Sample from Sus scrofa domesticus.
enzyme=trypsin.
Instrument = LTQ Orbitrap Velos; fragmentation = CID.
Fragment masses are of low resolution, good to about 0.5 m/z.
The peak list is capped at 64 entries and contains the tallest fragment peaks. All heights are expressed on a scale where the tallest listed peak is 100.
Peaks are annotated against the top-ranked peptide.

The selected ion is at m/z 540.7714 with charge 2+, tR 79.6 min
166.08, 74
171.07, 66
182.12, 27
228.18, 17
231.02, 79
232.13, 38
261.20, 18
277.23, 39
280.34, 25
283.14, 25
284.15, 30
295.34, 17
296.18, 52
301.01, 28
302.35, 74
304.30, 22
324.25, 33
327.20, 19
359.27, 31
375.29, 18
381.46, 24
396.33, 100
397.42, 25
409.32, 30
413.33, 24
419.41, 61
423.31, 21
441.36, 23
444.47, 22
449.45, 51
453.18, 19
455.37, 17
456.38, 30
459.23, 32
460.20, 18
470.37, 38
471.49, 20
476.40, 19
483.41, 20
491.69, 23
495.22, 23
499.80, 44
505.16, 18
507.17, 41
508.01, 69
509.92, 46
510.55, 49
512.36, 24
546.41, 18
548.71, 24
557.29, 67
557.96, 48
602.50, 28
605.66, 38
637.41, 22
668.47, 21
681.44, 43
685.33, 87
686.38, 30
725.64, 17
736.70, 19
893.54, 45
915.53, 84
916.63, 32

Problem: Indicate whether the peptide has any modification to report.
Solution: No, none to report.

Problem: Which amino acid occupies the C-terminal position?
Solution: Phenylalanine (F).

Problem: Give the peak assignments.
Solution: y1 +F at 166.08, y5 at 637.41, b2 +VA at 171.07, b5 +SWL at 557.29, b6 +Q at 685.33, b8 +TE at 915.53, b6 isotope at 686.38, b8 isotope at 916.63

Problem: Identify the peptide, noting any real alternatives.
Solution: VASWLQTEF - 99%

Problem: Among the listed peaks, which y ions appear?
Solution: y1 and y5.

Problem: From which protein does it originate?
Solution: Acrosin-binding protein (ACRBP, Q29016), residues 452 to 460; the same sequence is also encoded elsewhere (other genes: 1).